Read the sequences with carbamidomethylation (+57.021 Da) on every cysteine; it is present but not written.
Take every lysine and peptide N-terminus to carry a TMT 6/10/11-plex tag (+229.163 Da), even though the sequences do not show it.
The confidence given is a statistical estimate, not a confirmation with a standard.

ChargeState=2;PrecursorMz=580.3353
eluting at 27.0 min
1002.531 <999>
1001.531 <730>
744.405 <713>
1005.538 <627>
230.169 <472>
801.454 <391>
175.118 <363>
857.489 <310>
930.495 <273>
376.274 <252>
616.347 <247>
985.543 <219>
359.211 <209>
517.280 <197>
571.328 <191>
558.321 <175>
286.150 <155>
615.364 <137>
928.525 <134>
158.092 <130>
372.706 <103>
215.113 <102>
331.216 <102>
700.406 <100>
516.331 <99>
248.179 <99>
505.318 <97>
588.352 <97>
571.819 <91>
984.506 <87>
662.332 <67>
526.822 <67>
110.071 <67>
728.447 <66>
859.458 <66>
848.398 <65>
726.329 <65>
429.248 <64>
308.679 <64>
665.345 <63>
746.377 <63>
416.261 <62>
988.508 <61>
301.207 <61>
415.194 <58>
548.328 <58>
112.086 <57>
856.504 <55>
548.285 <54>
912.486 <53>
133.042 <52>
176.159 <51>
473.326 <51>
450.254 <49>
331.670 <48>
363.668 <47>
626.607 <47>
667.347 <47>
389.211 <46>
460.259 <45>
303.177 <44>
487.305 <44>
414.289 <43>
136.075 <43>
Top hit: ETGVQIAGR [99%]
Modified residues: only the fixed ones
Share of listed intensity explained: 45%
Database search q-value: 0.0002
Protein match: C-1-tetrahydrofolate synthase, cytoplasmic (MTHFD1, A0ABI8A560)
Position in protein: 158-166
Taxon: Felis catus
Neutral mass: 1158.656 Da
Order not shown by the fragments: none
Fragment assignments: y1 = 175.118; y3 = 303.177; y4 = 416.261; y7 = 700.406; y8 = 801.454; b1 = 359.211; b2 = 460.259; b3 = 517.280; b4 = 616.347; b5 = 744.405; b6 = 857.489; b7 = 928.525; b8 = 985.543; y1-NH3 = 158.092; y2-NH3 = 215.113; y3-NH3 = 286.150; a1 = 331.216; a4 = 588.352; prec-H2O 2+ = 571.328; prec-NH3 2+ = 571.819; immonium R-NH3 = 112.086; whole tag = 230.169

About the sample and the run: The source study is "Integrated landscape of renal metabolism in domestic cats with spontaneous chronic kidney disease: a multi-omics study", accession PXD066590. The material is from Felis catus. Experimental condition: material: kidney cortex. Proteins were digested with trypsin. Measured on Orbitrap Fusion Lumos.